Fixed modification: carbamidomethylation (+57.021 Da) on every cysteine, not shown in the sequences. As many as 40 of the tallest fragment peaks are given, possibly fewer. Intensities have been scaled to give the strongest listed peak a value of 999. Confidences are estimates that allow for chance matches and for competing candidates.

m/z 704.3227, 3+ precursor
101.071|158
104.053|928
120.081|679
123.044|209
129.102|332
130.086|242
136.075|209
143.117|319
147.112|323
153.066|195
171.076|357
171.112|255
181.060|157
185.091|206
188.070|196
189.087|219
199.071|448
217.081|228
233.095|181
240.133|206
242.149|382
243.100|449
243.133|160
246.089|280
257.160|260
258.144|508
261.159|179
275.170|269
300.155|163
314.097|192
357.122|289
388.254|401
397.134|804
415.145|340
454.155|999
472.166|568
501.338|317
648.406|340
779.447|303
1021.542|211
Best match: [Gln->pyro-Glu]-QSDTGLEMNMGNAMFLLQK
Reliability: 99%
Competing matches: none
Modifications: cyclisation to pyroglutamate on the N-terminus | Monoisotopic mass: 2109.9533 Da | Precursor mass error: -3.3 ppm | Bonds covered: 11 of 18 | Taxon: Rattus norvegicus | Observed mass: 2109.946 Da | Residues the ladder does not order: Q1-S2, L6-M10, G11-A13
Fragment ions:
101.071|158 Q immonium
104.053|928 M immonium
120.081|679 F immonium
123.044|209 ?
129.102|332 y1-H2O
130.086|242 y1-NH3
136.075|209 ?
143.117|319 internal GL-CO
147.112|323 y1
153.066|195 ?
171.076|357 a2
171.112|255 internal GL
181.060|157 b2-H2O
185.091|206 ?
188.070|196 ?
189.087|219 internal DT-CO
199.071|448 b2
217.081|228 internal DT
233.095|181 ?
240.133|206 ?
242.149|382 internal LQ
243.100|449 ?
243.133|160 internal LE
246.089|280 internal MN
257.160|260 y2-H2O
258.144|508 y2-NH3
261.159|179 internal FL
275.170|269 y2
300.155|163 internal GLE
314.097|192 b3
357.122|289 ?
388.254|401 y3
397.134|804 b4-H2O
415.145|340 b4
454.155|999 b5-H2O
472.166|568 b5
501.338|317 y4
648.406|340 y5
779.447|303 y6
1021.542|211 y9

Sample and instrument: The sample material stems from Rattus norvegicus. Sample details: method: nanoLC-MS/MS, data-dependent acquisition, label-free. The enzyme used for digestion was trypsin.